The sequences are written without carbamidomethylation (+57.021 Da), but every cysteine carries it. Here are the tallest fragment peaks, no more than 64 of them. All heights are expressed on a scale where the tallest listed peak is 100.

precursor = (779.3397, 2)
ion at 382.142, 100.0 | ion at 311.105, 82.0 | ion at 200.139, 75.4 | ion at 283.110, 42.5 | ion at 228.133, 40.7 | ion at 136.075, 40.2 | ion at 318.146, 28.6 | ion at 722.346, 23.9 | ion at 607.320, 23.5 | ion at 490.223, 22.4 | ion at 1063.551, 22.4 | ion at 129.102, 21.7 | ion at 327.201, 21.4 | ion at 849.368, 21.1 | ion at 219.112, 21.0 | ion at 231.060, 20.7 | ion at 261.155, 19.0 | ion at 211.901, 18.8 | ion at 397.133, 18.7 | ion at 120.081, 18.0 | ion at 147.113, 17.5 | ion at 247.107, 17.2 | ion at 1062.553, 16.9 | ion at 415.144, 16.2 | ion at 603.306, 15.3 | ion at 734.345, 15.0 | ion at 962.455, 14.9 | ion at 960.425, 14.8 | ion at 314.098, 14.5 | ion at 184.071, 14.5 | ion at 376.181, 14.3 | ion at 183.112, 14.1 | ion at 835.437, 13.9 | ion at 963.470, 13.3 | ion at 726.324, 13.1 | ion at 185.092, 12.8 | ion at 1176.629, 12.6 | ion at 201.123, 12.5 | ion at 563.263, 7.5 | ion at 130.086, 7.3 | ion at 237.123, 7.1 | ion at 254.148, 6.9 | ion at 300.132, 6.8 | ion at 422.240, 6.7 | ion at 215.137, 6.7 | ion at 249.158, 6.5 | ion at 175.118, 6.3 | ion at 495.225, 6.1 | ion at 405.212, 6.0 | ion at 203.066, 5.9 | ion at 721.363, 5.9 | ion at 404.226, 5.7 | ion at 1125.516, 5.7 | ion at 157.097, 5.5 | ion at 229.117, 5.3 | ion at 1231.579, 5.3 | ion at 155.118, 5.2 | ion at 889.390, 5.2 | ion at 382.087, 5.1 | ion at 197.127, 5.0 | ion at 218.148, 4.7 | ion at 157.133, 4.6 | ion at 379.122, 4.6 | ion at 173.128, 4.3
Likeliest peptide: DDTTYIDMLNDGGK
Confidence in the match: 0.99
Elemental formula: C64H100N16O27S | Matched intensity: 27% | Bonds covered: 10 of 13 | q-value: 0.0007 | Residues whose order the peaks leave open: none
Annotation: 136.075: immonium Y, 490.223: y5, 129.102: y1-H2O, 849.368: y8, 231.060: b2, 261.155: y3, 147.113: y1, 415.144: b4-H2O, 603.306: y6, 734.345: y7, 962.455: y9, 314.098: b3-H2O, 376.181: y4, 963.470: y9 M+1, 563.263: y10^2+, 130.086: y1-NH3, 203.066: a2, 1125.516: y10

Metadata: Fecal proteins reduced (DTT), alkylated (iodoacetamide), SP3 bead clean-up, trypsin digestion, two peptide elution fractions; nanoLC on Acclaim PepMap C18 coupled via TriVersa NanoMate to Q Exactive HF, full MS 350-1550 m/z at 120,000 resolution, label-free. Sample conditions: organism: human gut metagenome; material: feces. The proteins underwent trypsin digestion. Analysis was carried out on Q Exactive HF.